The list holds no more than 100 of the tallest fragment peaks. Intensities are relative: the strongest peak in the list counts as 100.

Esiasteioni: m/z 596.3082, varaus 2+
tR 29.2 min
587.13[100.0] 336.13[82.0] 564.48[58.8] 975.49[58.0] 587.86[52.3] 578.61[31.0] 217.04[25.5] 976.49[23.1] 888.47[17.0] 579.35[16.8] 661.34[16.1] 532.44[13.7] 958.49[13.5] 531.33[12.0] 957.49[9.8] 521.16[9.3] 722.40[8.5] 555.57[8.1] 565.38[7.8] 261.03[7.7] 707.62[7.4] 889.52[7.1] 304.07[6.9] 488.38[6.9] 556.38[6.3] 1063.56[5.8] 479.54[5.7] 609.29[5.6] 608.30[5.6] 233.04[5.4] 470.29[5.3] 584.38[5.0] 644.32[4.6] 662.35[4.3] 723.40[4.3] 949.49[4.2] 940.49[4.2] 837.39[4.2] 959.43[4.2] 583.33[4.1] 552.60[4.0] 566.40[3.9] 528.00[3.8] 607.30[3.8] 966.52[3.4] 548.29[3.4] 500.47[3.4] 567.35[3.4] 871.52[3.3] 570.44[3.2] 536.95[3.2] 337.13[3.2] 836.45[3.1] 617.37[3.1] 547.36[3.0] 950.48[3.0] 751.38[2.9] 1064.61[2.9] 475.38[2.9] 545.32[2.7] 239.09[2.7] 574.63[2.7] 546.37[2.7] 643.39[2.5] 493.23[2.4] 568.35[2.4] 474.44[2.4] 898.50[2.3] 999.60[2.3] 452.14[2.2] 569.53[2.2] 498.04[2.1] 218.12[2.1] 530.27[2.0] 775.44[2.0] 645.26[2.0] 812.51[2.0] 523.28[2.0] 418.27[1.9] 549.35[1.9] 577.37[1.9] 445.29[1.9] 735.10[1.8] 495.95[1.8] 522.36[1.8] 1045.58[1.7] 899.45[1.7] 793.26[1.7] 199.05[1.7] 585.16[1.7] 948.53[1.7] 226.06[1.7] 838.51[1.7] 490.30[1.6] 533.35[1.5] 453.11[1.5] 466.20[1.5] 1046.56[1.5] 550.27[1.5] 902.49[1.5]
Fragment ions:
  452.14 b4-H2O
  470.29 b4
  532.44 y9²⁺
  583.33 b5
  587.13 prec-H2O²⁺
  609.29 y5
  722.40 y6
  751.38 b7
  837.39 y7
  838.51 y7 isotope
  898.50 b8
  949.49 y8-NH3
  950.48 y8-NH3 isotope
  966.52 y8
  1063.56 y9
  1064.61 y9 isotope
Candidate: KPEDLPAFM[+15.9949]K
Confidence: 0.99
Molecular formula: C54H86N12O16S; Calculated monoisotopic mass: 1190.6005 Da; Share of listed intensity explained: 21%; Cleavages seen: 7 of 9; Precursor neutral mass: 1190.602 Da

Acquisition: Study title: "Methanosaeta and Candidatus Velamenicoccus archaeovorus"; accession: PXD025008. Sample conditions: run type: fraction series; organism: Methanosaeta and Candidatus Velamenicoccus archaeovorus (enrichment culture); material: cells; medium: methanogenic medium with limonene as carbon source; extract: 10 000 S pellet (10kS cells); fraction: gel slice 10. The peptides result from digestion with trypsin. The peptide ions were fragmented by CID; the mass spectrometer was LTQ Orbitrap Velos. Fragment tolerance: 0.5 m/z.